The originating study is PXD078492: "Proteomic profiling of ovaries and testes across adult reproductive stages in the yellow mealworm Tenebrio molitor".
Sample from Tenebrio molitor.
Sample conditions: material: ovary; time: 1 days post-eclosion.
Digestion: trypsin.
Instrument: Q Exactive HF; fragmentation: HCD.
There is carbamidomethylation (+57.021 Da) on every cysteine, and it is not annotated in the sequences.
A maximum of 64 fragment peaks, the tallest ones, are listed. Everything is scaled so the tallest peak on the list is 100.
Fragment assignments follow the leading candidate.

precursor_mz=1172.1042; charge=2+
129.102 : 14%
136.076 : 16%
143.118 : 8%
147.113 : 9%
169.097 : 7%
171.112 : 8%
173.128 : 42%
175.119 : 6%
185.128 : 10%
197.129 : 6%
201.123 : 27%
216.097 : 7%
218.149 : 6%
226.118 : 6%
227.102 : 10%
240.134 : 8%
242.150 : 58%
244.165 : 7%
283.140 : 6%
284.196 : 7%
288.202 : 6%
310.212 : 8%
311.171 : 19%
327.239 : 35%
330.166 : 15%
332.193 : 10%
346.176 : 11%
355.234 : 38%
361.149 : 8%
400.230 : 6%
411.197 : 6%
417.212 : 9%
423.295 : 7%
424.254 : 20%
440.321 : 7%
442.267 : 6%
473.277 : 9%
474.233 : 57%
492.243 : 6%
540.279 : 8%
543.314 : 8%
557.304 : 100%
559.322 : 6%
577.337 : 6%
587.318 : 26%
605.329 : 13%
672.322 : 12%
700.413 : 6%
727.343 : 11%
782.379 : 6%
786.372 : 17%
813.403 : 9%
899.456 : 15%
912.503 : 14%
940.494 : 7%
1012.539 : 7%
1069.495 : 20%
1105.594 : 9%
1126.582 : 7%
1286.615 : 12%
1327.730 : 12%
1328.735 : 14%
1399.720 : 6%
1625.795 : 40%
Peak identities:
m/z 147.113: y1
m/z 218.149: y2
m/z 332.193: y3
m/z 557.304: y5
m/z 786.372: y7
m/z 899.456: y8
m/z 1012.539: y9
m/z 1126.582: y10
m/z 1286.615: y11
m/z 1625.795: y14
m/z 813.403: y14++
m/z 185.128: b2
m/z 242.150: b3
m/z 355.234: b4
m/z 129.102: y1-H2O
m/z 201.123: y2-NH3
m/z 540.279: y5-NH3
m/z 327.239: a4
m/z 143.118: int. GL-CO
m/z 171.112: int. GL
m/z 226.118: int. PQ
m/z 227.102: int. PE
m/z 284.196: int. GLL
m/z 411.197: int. PQNA
m/z 727.343: int. PEICNL
m/z 136.076: immonium Y
Putative peptide: IAGLLSYPEICNLLNDPQNAK
Est. probability: 95%
Calculated mass: 2342.1940 Da; Explained intensity: 53%; Protein: GH18 domain-containing protein (GEV33_010561, A0A8J6HD61); Residues: 779-799